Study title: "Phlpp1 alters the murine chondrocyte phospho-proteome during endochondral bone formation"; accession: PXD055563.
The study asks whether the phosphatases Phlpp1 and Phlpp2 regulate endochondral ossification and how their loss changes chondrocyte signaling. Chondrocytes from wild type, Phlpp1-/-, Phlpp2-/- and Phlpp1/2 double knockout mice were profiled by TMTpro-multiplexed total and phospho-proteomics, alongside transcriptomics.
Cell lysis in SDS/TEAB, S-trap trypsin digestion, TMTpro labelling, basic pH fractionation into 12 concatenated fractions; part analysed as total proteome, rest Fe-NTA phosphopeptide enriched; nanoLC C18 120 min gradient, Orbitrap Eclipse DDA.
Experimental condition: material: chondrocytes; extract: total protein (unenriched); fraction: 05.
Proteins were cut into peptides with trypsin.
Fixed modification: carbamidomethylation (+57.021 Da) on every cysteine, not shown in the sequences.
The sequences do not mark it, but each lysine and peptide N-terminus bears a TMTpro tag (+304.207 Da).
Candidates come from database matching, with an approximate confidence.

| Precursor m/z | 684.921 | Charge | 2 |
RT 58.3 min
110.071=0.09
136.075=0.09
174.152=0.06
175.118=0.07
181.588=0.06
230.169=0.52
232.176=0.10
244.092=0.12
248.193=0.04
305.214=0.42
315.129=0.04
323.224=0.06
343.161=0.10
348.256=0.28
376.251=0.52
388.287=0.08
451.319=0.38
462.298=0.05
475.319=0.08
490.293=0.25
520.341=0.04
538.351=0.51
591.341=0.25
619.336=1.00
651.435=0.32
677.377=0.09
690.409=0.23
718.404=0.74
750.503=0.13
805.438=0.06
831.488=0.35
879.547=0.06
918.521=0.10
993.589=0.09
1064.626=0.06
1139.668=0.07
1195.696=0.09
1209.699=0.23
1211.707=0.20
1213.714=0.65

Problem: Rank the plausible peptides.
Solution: ANEVISK
Assignment confidence: 99%

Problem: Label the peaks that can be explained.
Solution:
244.092  internal NE
305.214  intact tag
343.161  internal NEV
348.256  a1
376.251  b1
451.319  y1
462.298  a2
490.293  b2
520.341  y2-H2O
538.351  y2
591.341  a3
619.336  b3
651.435  y3
690.409  a4
718.404  b4
750.503  y4
831.488  b5
879.547  y5
918.521  b6
993.589  y6